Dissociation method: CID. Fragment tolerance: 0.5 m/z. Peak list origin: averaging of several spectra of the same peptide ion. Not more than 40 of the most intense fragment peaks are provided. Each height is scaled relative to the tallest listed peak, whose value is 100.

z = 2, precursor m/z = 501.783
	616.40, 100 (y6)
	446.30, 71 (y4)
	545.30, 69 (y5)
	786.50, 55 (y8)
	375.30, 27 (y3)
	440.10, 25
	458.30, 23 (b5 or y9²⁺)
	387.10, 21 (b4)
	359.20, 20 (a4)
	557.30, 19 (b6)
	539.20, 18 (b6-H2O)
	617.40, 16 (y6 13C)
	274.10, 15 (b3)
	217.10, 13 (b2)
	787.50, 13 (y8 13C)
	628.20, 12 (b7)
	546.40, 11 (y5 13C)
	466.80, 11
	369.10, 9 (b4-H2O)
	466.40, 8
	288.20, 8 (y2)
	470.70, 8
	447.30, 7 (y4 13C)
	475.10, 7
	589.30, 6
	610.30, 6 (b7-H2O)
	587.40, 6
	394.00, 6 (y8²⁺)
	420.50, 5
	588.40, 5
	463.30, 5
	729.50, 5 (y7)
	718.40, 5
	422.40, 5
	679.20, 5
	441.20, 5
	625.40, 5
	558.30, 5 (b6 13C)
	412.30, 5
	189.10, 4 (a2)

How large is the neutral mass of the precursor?
The neutral mass is 1001.551 Da, from (m/z − 1.00728) × 2.

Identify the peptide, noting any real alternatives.
SEGLAVASLR
ID confidence: 0.99

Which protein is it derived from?
Protein urg3 (urg3, Q9US42), residues 131 to 140.

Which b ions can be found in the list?
b2, b3, b4, b6 and b7.

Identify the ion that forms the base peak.
m/z 616.40 corresponds to y6, i.e. the last 6 residues (AVASLR), charge 1+.